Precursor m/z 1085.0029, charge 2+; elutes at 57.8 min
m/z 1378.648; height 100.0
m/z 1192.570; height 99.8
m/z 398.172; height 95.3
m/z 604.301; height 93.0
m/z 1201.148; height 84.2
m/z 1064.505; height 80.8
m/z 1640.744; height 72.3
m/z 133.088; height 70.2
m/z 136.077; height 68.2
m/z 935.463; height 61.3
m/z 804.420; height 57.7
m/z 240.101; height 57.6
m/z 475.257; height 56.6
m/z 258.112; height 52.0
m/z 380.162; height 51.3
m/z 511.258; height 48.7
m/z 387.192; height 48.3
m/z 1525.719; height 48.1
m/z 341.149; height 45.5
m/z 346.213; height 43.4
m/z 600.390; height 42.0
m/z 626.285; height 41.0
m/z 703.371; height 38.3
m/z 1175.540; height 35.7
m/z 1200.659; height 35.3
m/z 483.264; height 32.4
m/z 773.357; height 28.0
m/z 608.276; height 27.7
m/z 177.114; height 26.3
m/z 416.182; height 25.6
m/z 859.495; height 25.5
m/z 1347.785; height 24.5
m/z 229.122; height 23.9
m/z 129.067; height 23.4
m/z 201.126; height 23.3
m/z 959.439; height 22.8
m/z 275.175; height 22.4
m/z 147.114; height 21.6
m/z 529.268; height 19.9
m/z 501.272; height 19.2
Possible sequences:
* EQTGIDFWQEMTVEEAQK (confidence 0.90)
Modifications: none | Chemical formula: C94H141N23O34S | Theoretical neutral mass: 2167.9732 Da | Error: +8.3 ppm | Cleavages seen: 15 of 17 | Source protein: Lysine--tRNA ligase (lysS, A0ABP2BCA6) | Species: Leuconostoc gasicomitatum
Explained peaks:
y1: 147.114
int(TV): 201.126
int(ID): 229.122
b2-H2O: 240.101
b2: 258.112
y2: 275.175
b3-H2O: 341.149
y3: 346.213
int(TGID): 387.192
b4-H2O: 398.172
b4: 416.182
y4: 475.257
a5: 501.272
b5-H2O: 511.258
b5: 529.268
y5: 604.301
b6-H2O: 626.285
y6: 703.371
b7-H2O: 773.357
y7: 804.420
y8: 935.463
b8-H2O: 959.439
y9: 1064.505
y10-NH3: 1175.540
y10: 1192.570
y11: 1378.648
y12: 1525.719
y13: 1640.744

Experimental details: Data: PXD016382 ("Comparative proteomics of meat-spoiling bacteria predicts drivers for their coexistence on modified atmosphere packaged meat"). Conditions of this sample: material: bacterial cells; medium: meat simulation medium; time: exponential growth phase. Protease for the digest: trypsin. The instrument was Q Exactive HF-X, and the fragmentation method was HCD.